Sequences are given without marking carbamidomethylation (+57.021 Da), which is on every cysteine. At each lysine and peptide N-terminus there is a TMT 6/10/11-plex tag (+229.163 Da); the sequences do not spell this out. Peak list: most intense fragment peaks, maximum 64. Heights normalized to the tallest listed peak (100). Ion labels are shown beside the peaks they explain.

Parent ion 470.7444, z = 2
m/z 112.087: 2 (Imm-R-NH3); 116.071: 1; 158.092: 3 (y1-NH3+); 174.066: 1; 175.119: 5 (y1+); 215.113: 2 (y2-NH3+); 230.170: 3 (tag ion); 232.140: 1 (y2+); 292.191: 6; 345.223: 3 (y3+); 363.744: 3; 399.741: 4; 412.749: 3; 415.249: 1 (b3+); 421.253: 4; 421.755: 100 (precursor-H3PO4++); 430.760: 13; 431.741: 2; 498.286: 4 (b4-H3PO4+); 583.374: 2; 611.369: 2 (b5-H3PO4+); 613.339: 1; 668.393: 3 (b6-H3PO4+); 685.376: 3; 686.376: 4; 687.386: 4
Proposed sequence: GAGT(ph)LGR
Match confidence: firm
Other possibilities: nothing close
Modifications: phosphorylation on T4
Molecular formula: C33[13C]4H67N11[15N]O14P
Calculated monoisotopic mass: 939.4742 Da
Cleavages seen: 4 of 6
From protein: non-specific serine/threonine protein kinase (cdc42bpb, A0A8M9P2Q2)
Species: Danio rerio
Neutral mass: 939.474 Da
Order taken from the database: G1-G3

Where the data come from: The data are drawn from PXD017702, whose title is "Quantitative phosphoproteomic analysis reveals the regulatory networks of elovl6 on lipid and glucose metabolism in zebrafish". Source organism: Danio rerio. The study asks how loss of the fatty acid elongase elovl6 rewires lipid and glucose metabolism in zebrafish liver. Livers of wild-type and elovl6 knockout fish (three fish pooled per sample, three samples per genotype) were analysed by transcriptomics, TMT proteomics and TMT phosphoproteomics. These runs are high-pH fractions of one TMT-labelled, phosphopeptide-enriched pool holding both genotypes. The protease used was trypsin. MS/MS on Q Exactive Plus, fragmentation by HCD.